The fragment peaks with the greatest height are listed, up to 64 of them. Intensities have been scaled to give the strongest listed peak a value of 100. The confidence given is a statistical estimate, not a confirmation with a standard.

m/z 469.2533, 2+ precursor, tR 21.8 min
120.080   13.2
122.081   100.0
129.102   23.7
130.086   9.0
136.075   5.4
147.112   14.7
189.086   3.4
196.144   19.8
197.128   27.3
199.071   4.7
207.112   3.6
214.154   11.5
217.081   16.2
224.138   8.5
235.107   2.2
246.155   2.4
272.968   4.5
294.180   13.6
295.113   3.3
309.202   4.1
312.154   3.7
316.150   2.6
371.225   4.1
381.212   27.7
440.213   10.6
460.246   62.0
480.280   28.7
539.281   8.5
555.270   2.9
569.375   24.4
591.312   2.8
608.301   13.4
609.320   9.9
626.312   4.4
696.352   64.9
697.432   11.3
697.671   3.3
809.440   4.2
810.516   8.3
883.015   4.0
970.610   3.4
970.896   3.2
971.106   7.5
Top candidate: QLSEVSFK
Confidence in the match: 99%
Next best: none
Modifications: none; Molecular formula: C42H68N10O14; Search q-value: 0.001; Protein match: Uncharacterized protein (SS50377_16959, V6LG76); Location: 671-678; Taxon: Spironucleus salmonicida
Annotation:
120.080   13.2 (imm F)
122.081   100.0 (?)
129.102   23.7 (y1-H2O+)
130.086   9.0 (y1-NH3+)
136.075   5.4 (?)
147.112   14.7 (y1+)
189.086   3.4 (internal-SE-CO)
196.144   19.8 (?)
197.128   27.3 (?)
199.071   4.7 (internal-SE-H2O)
207.112   3.6 (internal-SF-CO)
214.154   11.5 (a2+)
217.081   16.2 (internal-SE)
224.138   8.5 (b2-H2O+)
235.107   2.2 (internal-SF)
246.155   2.4 (?)
272.968   4.5 (?)
294.180   13.6 (y2+)
295.113   3.3 (?)
309.202   4.1 (?)
312.154   3.7 (b3-NH3+)
316.150   2.6 (internal-SEV)
371.225   4.1 (?)
381.212   27.7 (y3+)
440.213   10.6 (b4-H2O+)
460.246   62.0 (p-H2O++)
480.280   28.7 (y4+)
539.281   8.5 (b5-H2O+)
555.270   2.9 (?)
569.375   24.4 (?)
591.312   2.8 (y5-H2O+)
608.301   13.4 (?)
609.320   9.9 (y5+)
626.312   4.4 (b6-H2O+)
696.352   64.9 (y6+)
697.432   11.3 (?)
697.671   3.3 (?)
809.440   4.2 (y7+)
810.516   8.3 (?)
883.015   4.0 (?)
970.610   3.4 (?)
970.896   3.2 (?)
971.106   7.5 (?)

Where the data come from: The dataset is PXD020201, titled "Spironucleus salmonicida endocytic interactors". organism=Spironucleus salmonicida. The study looks at the endocytic system of Giardia lamblia and related metamonads, including clathrin heavy chain (CHC) and light chain across lineages. For Spironucleus salmonicida, HA-tagged CHC interactors were identified by native (non-cross-linked) co-immunoprecipitation, with co-IPs from non-transgenic wild-type parasites as controls. Digestion was done with trypsin. MS instrument: Orbitrap Fusion Lumos.